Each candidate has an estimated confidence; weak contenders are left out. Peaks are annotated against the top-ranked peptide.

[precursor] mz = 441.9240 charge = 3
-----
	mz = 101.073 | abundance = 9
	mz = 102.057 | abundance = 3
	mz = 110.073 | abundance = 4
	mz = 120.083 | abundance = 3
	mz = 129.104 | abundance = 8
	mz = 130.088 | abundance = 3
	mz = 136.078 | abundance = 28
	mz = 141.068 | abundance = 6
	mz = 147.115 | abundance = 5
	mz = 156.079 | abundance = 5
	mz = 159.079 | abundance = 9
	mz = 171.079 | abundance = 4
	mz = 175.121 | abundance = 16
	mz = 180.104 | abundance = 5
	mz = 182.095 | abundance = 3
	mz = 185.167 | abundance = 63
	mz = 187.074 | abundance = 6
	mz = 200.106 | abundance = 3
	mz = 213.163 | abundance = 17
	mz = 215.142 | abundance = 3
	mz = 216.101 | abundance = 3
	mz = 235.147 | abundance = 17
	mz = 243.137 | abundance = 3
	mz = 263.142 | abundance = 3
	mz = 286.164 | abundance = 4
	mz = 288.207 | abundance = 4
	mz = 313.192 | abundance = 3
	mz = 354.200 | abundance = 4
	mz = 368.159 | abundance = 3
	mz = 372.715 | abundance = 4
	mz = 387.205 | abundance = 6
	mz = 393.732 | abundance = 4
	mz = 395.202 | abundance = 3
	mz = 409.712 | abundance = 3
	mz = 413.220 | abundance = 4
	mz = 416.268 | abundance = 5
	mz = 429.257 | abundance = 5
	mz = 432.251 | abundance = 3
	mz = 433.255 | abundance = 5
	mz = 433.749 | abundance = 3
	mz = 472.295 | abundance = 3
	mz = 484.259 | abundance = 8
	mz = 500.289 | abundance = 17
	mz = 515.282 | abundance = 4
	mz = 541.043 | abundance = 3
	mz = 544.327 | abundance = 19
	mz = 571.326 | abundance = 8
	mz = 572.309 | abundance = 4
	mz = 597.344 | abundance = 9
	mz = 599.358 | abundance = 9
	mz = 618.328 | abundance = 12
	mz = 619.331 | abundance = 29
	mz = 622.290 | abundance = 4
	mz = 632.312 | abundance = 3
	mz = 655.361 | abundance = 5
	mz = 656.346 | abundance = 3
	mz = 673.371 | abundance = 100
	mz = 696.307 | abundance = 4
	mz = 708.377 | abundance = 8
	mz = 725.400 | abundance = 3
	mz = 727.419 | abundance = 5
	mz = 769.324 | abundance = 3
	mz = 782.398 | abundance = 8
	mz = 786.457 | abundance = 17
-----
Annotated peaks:
y1+ +K: 147.115
y3+ +HE: 413.220
y4+ +A: 484.259
y5+ +I: 597.344
y6+ +Q: 725.400
y8+++ +IV: 313.192
b3+ +TRE: 387.205
b4+ +I: 500.289
b5+ +V: 599.358
b6+ +Q: 727.419
y1-H2O+: 129.104
y1-NH3+: 130.088
y6-NH3+: 708.377
y6-H2O++: 354.200
a4+: 472.295
immonium Q: 101.073
immonium E: 102.057
immonium H: 110.073
Candidate: TREIVQIAHEK
Probability correct: 99%
Chemical formula: C57H98N18O18
Calculated monoisotopic mass: 1322.7306 Da
Explained intensity: 19%
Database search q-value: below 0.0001
Precursor neutral mass: 1322.750 Da

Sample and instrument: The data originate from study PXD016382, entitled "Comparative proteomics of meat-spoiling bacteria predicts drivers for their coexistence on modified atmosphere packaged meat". Recorded for this sample: material: bacterial cells; medium: meat simulation medium; time: exponential growth phase. The protease here was trypsin. Fragmentation by HCD; spectra measured on Q Exactive HF-X.